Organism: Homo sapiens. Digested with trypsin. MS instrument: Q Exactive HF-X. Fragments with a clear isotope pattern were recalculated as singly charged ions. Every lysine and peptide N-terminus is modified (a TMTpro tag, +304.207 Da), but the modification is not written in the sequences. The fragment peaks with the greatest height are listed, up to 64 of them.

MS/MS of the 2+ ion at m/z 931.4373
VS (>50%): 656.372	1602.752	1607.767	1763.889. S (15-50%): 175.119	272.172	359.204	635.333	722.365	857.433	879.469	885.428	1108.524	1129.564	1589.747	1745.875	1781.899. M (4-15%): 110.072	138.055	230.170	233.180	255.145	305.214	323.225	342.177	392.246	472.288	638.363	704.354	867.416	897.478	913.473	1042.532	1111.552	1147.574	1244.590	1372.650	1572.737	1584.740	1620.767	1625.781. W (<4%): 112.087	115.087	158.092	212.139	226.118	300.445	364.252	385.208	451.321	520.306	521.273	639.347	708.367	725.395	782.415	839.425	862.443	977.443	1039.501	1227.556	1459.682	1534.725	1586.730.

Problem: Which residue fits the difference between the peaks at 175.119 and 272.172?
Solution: The gap comes to 97.053. The residue that fits is proline (P), residue mass 97.053.

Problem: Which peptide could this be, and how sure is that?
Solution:
1) SQDSYPGS(ph)PSLSPR - 99%

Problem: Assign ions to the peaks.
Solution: 175.119 is y1+, 272.172 is y2+, 359.204 is y3+, 472.288 is y4+, 656.372 is y6+, 977.443 is y9+, 392.246 is b1+, 520.306 is b2+, 635.333 is b3+, 722.365 is b4+, 885.428 is b5+, 1039.501 is b7+, 158.092 is y1-NH3+, 255.145 is y2-NH3+, 342.177 is y3-NH3+, 638.363 is y6-H2O+, 639.347 is y6-NH3+, 725.395 is y7-H3PO4+, 782.415 is y8-H3PO4+, 879.469 is y9-H3PO4+, 1042.532 is y10-H3PO4+, 1129.564 is y11-H3PO4+, 1244.590 is y12-H3PO4+, 1372.650 is y13-H3PO4+, 704.354 is b4-H2O+, 867.416 is b5-H2O+, 1108.524 is b8-H3PO4+, 364.252 is a1+, 857.433 is a5+, 385.208 is int(PSLS), 112.087 is immonium R-NH3, 305.214 is whole tag